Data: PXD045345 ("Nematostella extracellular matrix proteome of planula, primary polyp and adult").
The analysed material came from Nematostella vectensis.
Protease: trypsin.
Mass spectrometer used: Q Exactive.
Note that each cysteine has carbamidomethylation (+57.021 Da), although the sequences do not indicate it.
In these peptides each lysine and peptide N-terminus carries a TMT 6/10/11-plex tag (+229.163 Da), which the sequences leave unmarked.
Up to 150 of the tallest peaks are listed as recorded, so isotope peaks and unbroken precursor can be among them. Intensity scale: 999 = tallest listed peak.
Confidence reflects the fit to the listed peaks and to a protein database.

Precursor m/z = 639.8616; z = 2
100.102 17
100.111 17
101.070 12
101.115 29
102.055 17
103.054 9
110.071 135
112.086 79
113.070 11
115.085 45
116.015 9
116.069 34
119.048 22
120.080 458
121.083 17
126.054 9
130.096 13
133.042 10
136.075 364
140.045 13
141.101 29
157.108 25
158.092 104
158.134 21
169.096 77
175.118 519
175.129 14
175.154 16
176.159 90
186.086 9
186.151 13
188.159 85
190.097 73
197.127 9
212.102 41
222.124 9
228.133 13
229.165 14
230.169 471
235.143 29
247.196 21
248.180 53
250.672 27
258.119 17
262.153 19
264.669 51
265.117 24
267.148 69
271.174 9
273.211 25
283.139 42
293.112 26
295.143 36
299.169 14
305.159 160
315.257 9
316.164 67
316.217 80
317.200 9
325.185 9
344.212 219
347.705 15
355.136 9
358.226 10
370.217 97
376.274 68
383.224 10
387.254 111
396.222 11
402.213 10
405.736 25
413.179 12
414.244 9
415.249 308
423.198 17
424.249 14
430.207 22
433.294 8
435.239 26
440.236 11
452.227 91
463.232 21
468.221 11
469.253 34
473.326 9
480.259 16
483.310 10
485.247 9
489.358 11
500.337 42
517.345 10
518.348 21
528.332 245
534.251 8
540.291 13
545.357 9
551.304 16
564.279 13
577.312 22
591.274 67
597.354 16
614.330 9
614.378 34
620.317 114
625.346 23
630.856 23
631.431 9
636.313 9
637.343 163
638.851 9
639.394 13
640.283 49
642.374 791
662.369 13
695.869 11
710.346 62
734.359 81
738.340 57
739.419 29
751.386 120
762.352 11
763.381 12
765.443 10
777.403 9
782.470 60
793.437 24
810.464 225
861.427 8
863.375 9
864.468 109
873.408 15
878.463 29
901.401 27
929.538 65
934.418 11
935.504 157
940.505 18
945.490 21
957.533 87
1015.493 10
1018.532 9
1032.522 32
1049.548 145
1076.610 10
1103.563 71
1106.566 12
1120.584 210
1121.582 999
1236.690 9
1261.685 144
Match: QGLNPEHVR
Certainty: 90%
Mods: only the fixed ones
Formula: C52[13C]4H92N17[15N]O16
Precursor error: +3.4 ppm
Intensity explained: 37%
Residues whose order the peaks leave open: E6-V8
Matched peaks: {"101.070": "immonium Q", "102.055": "immonium E", "110.071": "immonium H", "112.086": "immonium R-NH3", "157.108": "y1-H2O", "158.092": "y1-NH3", "175.118": "y1", "230.169": "tag ion", "325.185": "LNP internal", "358.226": "b1", "387.254": "a2", "415.249": "b2", "463.232": "PEHV internal", "500.337": "a3", "528.332": "b3", "540.291": "y4", "614.378": "a4", "620.317": "y5-NH3", "625.346": "b4-NH3", "630.856": "precursor-H2O^2", "637.343": "y5", "642.374": "b4", "734.359": "y6-NH3", "739.419": "b5", "751.386": "y6", "864.468": "y7"}